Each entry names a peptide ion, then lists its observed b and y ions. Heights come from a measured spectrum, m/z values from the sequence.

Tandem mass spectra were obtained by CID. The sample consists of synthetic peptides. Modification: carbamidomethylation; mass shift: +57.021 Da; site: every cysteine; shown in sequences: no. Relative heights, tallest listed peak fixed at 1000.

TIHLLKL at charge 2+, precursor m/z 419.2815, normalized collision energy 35
132.102|60 (y1)
215.139|120 (b2)
260.197|70 (y2)
289.687|10 (b5(2+))
312.216|1000 (y5(2+))
352.198|150 (b3)
353.734|500 (b6(2+))
368.758|40 (y6(2+))
373.281|100 (y3)
465.282|100 (b4)
486.365|160 (y4)
578.366|240 (b5)
623.424|560 (y5)
706.461|120 (b6)

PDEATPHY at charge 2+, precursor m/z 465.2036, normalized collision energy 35
182.081|100 (y1)
213.087|390 (b2)
319.140|230 (y2)
342.130|240 (b3)
374.667|1000 (b7(2+))
413.167|180 (b4)
416.193|460 (y3)
514.214|130 (b5)
517.241|160 (y4)
588.278|210 (y5)
611.267|120 (b6)
717.320|520 (y6)
748.326|130 (b7)
832.347|330 (y7)

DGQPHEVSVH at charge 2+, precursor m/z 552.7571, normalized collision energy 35
156.077|20 (y1)
173.056|290 (b2)
255.145|20 (y2)
301.114|470 (b3)
342.177|70 (y3)
354.177|60 (y6(2+))
382.172|10 (b7(2+))
398.167|460 (b4)
402.704|490 (y7(2+))
425.688|40 (b8(2+))
441.246|80 (y4)
466.733|60 (y8(2+))
475.222|50 (b9(2+))
495.244|480 (y9(2+))
535.226|430 (b5)
570.288|80 (y5)
664.269|80 (b6)
707.347|360 (y6)
763.337|110 (b7)
804.400|1000 (y7)
850.369|110 (b8)
932.458|630 (y8)
949.437|160 (b9)
989.480|460 (y9)

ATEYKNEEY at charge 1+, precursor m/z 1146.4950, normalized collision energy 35
465.198|90 (b4)
593.293|90 (b5)
682.304|230 (y5)
707.336|270 (b6)
836.378|470 (b7)
845.368|550 (y6)
965.421|1000 (b8)
974.410|170 (y7)
1075.458|40 (y8)

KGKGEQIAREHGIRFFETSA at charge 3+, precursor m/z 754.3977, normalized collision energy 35
314.219|30 (b3)
371.240|10 (b4)
484.785|20 (b9(2+))
500.283|20 (b5)
549.307|30 (b10(2+))
554.246|20 (y5)
582.793|20 (y10(2+))
617.836|50 (b11(2+))
628.341|20 (b6)
646.347|20 (b12(2+))
647.315|20 (y11(2+))
701.314|30 (y6)
702.889|20 (b13(2+))
725.365|90 (y12(2+))
741.425|20 (b7)
760.884|20 (y13(2+))
780.940|30 (b14(2+))
817.426|60 (y14(2+))
854.474|10 (b15(2+))
857.415|10 (y7)
881.455|170 (y15(2+))
928.008|50 (b16(2+))
945.977|110 (y16(2+))
970.499|60 (y8)
974.487|680 (y17(2+))
992.529|110 (b17(2+))
1027.521|70 (y9)
1038.535|230 (y18(2+))
1043.053|30 (b18(2+))
1067.045|1000 (y19(2+))
1086.569|20 (b19(2+))
1164.580|50 (y10)
1293.622|20 (y11)

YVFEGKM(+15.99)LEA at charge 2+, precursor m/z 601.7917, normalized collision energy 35
219.098|20 (y2)
263.139|150 (b2)
410.207|60 (b3)
470.726|210 (y8(2+))
479.217|30 (y4)
492.747|90 (b8(2+))
539.250|120 (b4)
557.268|1000 (b9(2+))
607.312|10 (y5)
664.333|160 (y6)
724.366|20 (b6)
793.376|90 (y7)
871.402|40 (b7)
940.444|350 (y8)
984.486|160 (b8)

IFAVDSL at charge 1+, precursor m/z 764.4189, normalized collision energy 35
219.134|30 (y2)
261.160|240 (b2)
332.197|660 (b3)
334.161|40 (y3)
431.265|620 (b4)
433.229|410 (y4)
504.266|460 (y5)
546.292|1000 (b5)
633.324|880 (b6)
651.335|310 (y6)

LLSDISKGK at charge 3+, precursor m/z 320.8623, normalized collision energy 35
227.175|130 (b2)
266.676|90 (y5(2+))
367.706|1000 (y7(2+))
419.261|30 (y4)
424.248|450 (y8(2+))
429.234|30 (b4)
532.345|20 (y5)